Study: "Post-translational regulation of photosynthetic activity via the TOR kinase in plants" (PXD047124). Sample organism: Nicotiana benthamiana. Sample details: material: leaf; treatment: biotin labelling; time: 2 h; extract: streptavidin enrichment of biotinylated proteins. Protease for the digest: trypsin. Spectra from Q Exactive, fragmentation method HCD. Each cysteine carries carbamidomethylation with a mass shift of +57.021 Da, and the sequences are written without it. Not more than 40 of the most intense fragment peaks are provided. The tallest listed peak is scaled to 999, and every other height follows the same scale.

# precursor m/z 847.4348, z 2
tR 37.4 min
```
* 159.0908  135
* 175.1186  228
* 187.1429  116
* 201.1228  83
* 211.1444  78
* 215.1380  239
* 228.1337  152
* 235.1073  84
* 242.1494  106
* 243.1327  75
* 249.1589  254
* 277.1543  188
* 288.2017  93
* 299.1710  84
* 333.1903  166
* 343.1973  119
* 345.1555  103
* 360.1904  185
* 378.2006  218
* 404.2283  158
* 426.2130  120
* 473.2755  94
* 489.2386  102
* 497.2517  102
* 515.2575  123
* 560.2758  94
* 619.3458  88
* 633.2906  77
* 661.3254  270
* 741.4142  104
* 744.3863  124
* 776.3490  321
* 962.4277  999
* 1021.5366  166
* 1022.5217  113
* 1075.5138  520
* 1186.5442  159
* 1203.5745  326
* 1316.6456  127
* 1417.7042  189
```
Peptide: LYTLQIWDTAGQER
Probability: 99%
Mods: none | Error: +4.7 ppm | Matched intensity: 72% | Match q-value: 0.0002 | Order not shown by the fragments: L1-Y2, G11-E13
Annotation:
```
* 159.0908  135 [imm W]
* 175.1186  228 [y_1+]
* 187.1429  116 [internal TL-CO]
* 201.1228  83 [unknown]
* 211.1444  78 [unknown]
* 215.1380  239 [internal TL]
* 228.1337  152 [unknown]
* 235.1073  84 [unknown]
* 242.1494  106 [internal LQ]
* 243.1327  75 [unknown]
* 249.1589  254 [a_2+]
* 277.1543  188 [b_2+]
* 288.2017  93 [unknown]
* 299.1710  84 [unknown]
* 333.1903  166 [unknown]
* 343.1973  119 [internal TLQ]
* 345.1555  103 [unknown]
* 360.1904  185 [b_3-H2O+]
* 378.2006  218 [b_3+]
* 404.2283  158 [unknown]
* 426.2130  120 [unknown]
* 473.2755  94 [b_4-H2O+]
* 489.2386  102 [y_4+]
* 497.2517  102 [unknown]
* 515.2575  123 [unknown]
* 560.2758  94 [y_5+]
* 619.3458  88 [b_5+]
* 633.2906  77 [unknown]
* 661.3254  270 [y_6+]
* 741.4142  104 [unknown]
* 744.3863  124 [unknown]
* 776.3490  321 [y_7+]
* 962.4277  999 [y_8+]
* 1021.5366  166 [unknown]
* 1022.5217  113 [unknown]
* 1075.5138  520 [y_9+]
* 1186.5442  159 [y_10-NH3+]
* 1203.5745  326 [y_10+]
* 1316.6456  127 [y_11+]
* 1417.7042  189 [y_12+]
```